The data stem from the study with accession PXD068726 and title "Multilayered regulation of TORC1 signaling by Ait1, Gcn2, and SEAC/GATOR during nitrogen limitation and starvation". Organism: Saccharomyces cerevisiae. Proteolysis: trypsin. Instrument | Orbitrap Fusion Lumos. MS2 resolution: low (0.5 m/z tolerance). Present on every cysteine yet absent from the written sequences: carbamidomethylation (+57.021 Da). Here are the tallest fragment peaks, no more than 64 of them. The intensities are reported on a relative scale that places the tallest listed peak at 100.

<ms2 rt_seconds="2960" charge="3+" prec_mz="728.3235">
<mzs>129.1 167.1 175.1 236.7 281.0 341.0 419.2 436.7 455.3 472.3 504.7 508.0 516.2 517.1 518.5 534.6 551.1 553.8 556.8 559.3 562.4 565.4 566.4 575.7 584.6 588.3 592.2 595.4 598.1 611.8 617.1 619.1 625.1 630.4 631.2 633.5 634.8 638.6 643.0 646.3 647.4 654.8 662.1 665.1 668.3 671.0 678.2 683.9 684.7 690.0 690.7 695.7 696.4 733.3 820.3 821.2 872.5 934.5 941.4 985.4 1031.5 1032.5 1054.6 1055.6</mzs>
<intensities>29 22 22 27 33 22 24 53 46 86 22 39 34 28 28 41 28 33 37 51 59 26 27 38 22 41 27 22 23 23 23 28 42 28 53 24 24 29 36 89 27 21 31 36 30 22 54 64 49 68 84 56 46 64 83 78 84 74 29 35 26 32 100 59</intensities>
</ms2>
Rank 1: KRENDNDLS[Phospho]PNSSSSPAER - 0.99
Modifications: phosphorylation on S9 | Elemental formula: C82H136N29O39P | Calculated mass: 2181.9288 Da | Error: +9.1 ppm | Matched intensity: 33% | Taxon: Saccharomyces cerevisiae | Observed mass: 2181.949 Da
Fragment ions: y1 at 175.1, y4 at 472.3, y4 2+ at 236.7, y5 at 559.3, y6 at 646.3, y7 at 733.3, y8 at 820.3, y9 at 934.5, y10 at 1031.5, y10 2+ at 516.2, b7 at 872.5, b7 2+ at 436.7, b8 at 985.4, b11-H3PO4 2+ at 633.5, b11 3+ or y4-NH3 at 455.3, p-H3PO4 3+ at 695.7, y6 iso1 at 647.4